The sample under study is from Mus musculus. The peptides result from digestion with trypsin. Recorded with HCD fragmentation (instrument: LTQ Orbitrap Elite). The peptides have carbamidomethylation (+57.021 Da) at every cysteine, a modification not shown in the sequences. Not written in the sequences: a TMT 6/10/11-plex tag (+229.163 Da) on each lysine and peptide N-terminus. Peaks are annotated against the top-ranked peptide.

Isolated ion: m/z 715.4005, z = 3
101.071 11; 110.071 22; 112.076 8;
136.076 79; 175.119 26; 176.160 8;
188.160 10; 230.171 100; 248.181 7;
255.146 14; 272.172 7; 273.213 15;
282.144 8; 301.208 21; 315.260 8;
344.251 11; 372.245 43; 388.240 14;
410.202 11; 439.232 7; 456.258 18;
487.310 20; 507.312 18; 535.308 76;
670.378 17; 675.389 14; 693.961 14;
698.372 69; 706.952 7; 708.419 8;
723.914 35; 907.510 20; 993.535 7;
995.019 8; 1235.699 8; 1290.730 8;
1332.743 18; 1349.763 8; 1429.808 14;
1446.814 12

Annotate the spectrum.
whole tag at 230.171, imm(Y) at 136.076, b3+ at 535.308, b4+ at 698.372, b2+ at 372.245, y13++ at 723.914, y1+ at 175.119, b1+ at 301.208, y8-NH3+ at 907.510, y12-NH3+ at 1332.743, a3+ at 507.312, y4+ at 456.258, a4+ at 670.378, a1+ at 273.213, y12++ at 675.389, y2-NH3+ at 255.146, y13+ at 1446.814, a2+ at 344.251, internal-PPSQ at 410.202, imm(Q) at 101.071, y12+ at 1349.763, y6-NH3+ at 708.419, internal-PPS at 282.144, y4-NH3+ at 439.232, y2+ at 272.172

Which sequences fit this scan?
AAYYPPSQIAQLRPSPR
Probability correct: 0.99

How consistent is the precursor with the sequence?
The calculated m/z comes out at 715.3986, for an error of +2.6 ppm.

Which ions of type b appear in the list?
b1, b2, b3 and b4.

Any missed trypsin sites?
No site was missed.